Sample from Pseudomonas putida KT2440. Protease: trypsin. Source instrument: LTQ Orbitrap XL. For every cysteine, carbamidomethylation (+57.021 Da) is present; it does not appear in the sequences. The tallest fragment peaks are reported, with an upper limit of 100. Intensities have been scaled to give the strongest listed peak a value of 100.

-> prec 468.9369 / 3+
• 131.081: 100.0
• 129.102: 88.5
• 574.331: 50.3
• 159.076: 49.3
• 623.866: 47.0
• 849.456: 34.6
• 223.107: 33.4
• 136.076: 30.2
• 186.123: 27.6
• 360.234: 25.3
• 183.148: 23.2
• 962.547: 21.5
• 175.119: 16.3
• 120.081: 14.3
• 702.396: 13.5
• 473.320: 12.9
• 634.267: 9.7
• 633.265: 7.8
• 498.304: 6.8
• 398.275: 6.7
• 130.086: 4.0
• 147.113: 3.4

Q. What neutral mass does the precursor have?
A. The calculation (m/z − 1.00728) × 3 returns 1403.789 Da.

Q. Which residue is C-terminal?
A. R, arginine.

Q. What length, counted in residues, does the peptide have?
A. It has 13 residues.

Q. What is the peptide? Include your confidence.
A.
#1 SAVGKLFNDLGKR, 99%

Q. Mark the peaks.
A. {"131.08": "a2", "574.33": "y10²⁺", "159.08": "b2", "623.87": "y11²⁺", "849.46": "y7", "186.12": "int. GK", "360.23": "y3", "962.55": "y8", "175.12": "y1", "120.08": "immonium F", "702.40": "y6", "473.32": "y4", "398.28": "int. VGKL"}